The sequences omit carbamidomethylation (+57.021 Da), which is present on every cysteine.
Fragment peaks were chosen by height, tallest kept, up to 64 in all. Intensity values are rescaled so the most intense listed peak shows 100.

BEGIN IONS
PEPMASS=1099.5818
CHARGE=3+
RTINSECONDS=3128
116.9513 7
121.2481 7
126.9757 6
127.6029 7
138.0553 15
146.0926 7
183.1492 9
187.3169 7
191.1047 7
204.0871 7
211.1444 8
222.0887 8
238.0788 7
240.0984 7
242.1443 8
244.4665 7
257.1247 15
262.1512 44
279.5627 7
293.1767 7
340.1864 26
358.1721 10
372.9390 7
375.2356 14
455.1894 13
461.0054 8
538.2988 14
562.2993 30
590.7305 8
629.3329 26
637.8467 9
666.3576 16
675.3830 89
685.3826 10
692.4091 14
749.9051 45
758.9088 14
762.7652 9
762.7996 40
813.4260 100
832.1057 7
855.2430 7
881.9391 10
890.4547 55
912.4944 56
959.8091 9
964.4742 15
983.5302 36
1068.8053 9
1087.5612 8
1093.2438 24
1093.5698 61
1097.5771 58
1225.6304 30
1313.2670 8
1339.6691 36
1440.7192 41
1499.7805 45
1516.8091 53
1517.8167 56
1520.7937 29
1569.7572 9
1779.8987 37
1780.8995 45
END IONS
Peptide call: [+43.0058]-SVDKREYIIKLEPIETNQNAVFQYISR
Posterior probability: 0.98
Modifications: carbamylation on the N-terminus | Calculated mass: 3295.7201 Da | Error: +1.1 ppm | Intensity explained: 57% | Protein: Zinc finger protein 800 (ZNF800, Q2TB10) | Organism: Homo sapiens
Peak identities: 183.15 is int. PI-CO, 211.14 is int. PI, 262.15 is y2, 340.19 is int. LEP, 375.24 is y3, 538.30 is y4, 562.30 is int. REYI, 629.33 is b5, 666.36 is y5, 813.43 is y6, 881.94 is y15-NH3++, 890.45 is y15++, 912.49 is y7, 983.53 is y8, 1093.57 is p-H2O+++, 1097.58 is y9, 1225.63 is y10, 1339.67 is y11, 1440.72 is y12, 1517.82 is b12, 1569.76 is y13, 1779.90 is y15, 1780.90 is y15 M+1

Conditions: Material from Homo sapiens was analysed. Experimental condition: strain: U2OS; material: cells; extract: SUMO-modified peptides enriched; method: Q Exactive HF, fractionated; fraction: fraction 5. MS/MS fragmentation: HCD.